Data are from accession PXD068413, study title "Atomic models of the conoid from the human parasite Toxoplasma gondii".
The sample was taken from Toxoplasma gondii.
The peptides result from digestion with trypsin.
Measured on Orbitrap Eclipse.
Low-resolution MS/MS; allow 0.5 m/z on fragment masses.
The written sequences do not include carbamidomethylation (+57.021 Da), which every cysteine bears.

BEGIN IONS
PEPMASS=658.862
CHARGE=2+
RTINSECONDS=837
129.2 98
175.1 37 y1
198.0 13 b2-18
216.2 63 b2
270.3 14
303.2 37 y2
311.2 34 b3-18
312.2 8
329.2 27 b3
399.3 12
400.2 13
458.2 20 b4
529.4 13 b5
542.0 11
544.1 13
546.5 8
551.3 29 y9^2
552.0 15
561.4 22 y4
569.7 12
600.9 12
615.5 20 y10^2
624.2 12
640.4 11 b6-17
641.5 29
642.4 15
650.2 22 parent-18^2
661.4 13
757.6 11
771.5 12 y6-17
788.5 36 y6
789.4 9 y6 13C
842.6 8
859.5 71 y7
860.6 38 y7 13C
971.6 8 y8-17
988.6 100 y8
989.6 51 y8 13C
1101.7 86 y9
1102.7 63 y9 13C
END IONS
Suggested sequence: SKLEAQVEEKR
Confidence: secure
Modifications: none | Molecular formula: C55H97N17O20 | Calculated mass: 1315.7096 Da | Cleavages seen: 8 of 10 | Protein match: Tola protein (TGME49_231840, A0A125YG78) | Position in protein: 417-427 | Species: Toxoplasma gondii | Neutral mass: 1315.709 Da